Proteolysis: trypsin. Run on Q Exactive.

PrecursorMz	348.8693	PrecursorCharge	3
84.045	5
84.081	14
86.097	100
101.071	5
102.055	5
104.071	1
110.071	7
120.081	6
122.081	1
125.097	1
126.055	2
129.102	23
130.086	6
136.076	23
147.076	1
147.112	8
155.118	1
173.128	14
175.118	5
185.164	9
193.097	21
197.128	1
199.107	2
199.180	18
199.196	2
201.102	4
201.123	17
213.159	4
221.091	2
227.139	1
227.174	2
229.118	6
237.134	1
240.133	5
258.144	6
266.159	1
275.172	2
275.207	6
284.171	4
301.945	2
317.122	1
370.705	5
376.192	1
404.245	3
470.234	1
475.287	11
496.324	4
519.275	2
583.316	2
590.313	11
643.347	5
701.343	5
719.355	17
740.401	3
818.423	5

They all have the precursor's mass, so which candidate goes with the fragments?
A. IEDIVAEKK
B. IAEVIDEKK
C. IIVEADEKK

The answer is IIVEADEKK, option C. Matched b and y ions: 4 for A, 4 for B and 8 for C.

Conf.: secure, 99%
Annotation:
86.097  imm. L/I
129.102  y1-H2O
199.180  a2
201.123  VE-CO internal
719.355  y6
84.081  imm. K-NH3
590.313  y5
185.164  IV-CO internal
147.112  y1
275.207  y2
258.144  EK internal
229.118  VE internal
130.086  y1-NH3
84.045  imm. E-H2O
701.343  y6-H2O
240.133  EK-H2O internal
102.055  imm. E
818.423  y7
213.159  IV internal
404.245  y3
227.174  b2
519.275  y4